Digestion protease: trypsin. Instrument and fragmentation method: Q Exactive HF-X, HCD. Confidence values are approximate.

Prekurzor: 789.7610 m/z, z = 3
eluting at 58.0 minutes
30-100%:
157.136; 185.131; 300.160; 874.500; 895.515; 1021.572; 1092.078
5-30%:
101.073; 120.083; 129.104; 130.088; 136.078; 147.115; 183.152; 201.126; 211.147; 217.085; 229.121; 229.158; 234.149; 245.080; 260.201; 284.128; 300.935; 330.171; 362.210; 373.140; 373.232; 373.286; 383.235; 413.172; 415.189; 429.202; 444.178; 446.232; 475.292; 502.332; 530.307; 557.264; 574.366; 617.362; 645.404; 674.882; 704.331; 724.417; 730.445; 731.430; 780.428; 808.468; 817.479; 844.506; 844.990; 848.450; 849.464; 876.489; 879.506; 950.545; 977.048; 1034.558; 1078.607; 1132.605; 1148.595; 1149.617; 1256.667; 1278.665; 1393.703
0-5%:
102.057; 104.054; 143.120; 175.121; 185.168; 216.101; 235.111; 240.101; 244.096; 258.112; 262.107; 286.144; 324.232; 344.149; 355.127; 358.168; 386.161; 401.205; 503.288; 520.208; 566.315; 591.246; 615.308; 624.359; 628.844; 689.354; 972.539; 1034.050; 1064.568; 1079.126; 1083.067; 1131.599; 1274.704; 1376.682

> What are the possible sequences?
ALDDYTLQVTLERPVAYFPR (secure)

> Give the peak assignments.
immonium Q at 101.073, immonium E at 102.057, immonium F at 120.083, immonium Y at 136.078, a2 at 157.136, y1 at 175.121, b2 at 185.131, b3 at 300.160, LDD internal at 344.149, b4 at 415.189, y8²⁺ at 503.288, y10²⁺ at 624.359, y11²⁺ at 674.882, y12²⁺ at 724.417, y14²⁺ at 844.990, y15²⁺ at 895.515, y16²⁺ at 977.048, y17²⁺ at 1034.558, y18-H2O²⁺ at 1083.067, y18²⁺ at 1092.078

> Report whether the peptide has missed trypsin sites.
The peptide contains none.

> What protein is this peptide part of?
Putative oligopeptide ABC transporter, oligopeptide-binding protein, OppA (BTBSAS_40075, A0A2X0S8U1, Brochothrix thermosphacta), residues 169 to 188; the same sequence is also encoded elsewhere (other genes: 1).